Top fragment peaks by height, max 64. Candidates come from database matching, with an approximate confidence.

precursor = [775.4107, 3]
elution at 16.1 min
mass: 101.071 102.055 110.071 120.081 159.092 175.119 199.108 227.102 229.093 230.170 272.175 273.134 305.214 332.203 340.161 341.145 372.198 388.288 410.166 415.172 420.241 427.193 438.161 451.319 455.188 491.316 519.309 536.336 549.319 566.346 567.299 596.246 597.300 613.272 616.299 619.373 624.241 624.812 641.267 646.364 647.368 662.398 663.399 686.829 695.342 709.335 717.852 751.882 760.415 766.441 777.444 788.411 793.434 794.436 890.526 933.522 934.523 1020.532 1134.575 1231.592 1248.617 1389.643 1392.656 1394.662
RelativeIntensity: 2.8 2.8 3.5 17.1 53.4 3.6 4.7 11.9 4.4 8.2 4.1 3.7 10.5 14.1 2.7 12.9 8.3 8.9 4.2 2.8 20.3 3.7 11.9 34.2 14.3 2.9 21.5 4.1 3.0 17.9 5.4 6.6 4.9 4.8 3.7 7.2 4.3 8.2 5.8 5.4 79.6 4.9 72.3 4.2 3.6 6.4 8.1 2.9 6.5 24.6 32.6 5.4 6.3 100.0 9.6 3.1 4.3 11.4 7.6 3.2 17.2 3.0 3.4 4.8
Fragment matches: [(451.319, "y1 +K[TMTpro]"), (566.346, "y2 +D"), (663.399, "y3 +P"), (332.203, "y3++"), (777.444, "y4 +N"), (890.526, "y5 +I"), (420.241, "b1 +[TMTpro]-D"), (519.309, "b2 +V"), (647.368, "b3 +Q"), (794.436, "b4 +F"), (1020.532, "b6 +PE"), (1134.575, "b7 +N"), (1248.617, "b8 +N"), (549.319, "y2-NH3"), (760.415, "y4-NH3"), (1231.592, "b8-NH3"), (491.316, "a2"), (619.373, "a3"), (766.441, "a4"), (199.108, "int PE-CO"), (227.102, "int PE"), (229.093, "int NN"), (341.145, "int PEN"), (415.172, "int NNW"), (455.188, "int PENN"), (641.267, "int PENNW"), (101.071, "imm Q"), (102.055, "imm E"), (120.081, "imm F"), (159.092, "imm W"), (305.214, "intact tag")]
Interpretation: [TMTpro]-DVQFPENNWINPDK[TMTpro]
Match probability: 99%
Modified residues: a TMTpro tag on the N-terminus and a TMTpro tag on K14 | Chemical formula: C93[13C]14H160N22[15N]4O31 | Precursor mass error: +0.4 ppm | Share of listed intensity explained: 79% | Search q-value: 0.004 | Protein match: DnaJ homolog subfamily A member 2 (Dnaja2, Q9QYJ0) | Location: 334-347 | Precursor neutral mass: 2323.210 Da | Peptide ends: one end was not made by the enzyme | Order not fixed by the main ion series: P5-E6

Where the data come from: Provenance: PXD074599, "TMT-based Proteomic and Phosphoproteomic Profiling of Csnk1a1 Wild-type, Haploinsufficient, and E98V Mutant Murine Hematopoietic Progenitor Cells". Organism of origin: Mus musculus. SDS lysis, PAC/SP3 Lys-C/trypsin digestion, TMTpro 16-plex labelling and pooling, Ti-IMAC phosphoenrichment, high-pH fractionation (46 proteome or 12 phospho fractions), Evosep One 60 SPD, Orbitrap Exploris 480 positive Top10 DDA with HCD. Sample conditions: material: hematopoietic progenitor cells; extract: total proteome; mixed genotypes: Csnk1a1 wild type, heterozygous floxed, haploinsufficient, E98V mutant; fraction: 28. The digest was prepared with trypsin. Mass spectrometer: Orbitrap Exploris 480. Fragmentation method: HCD.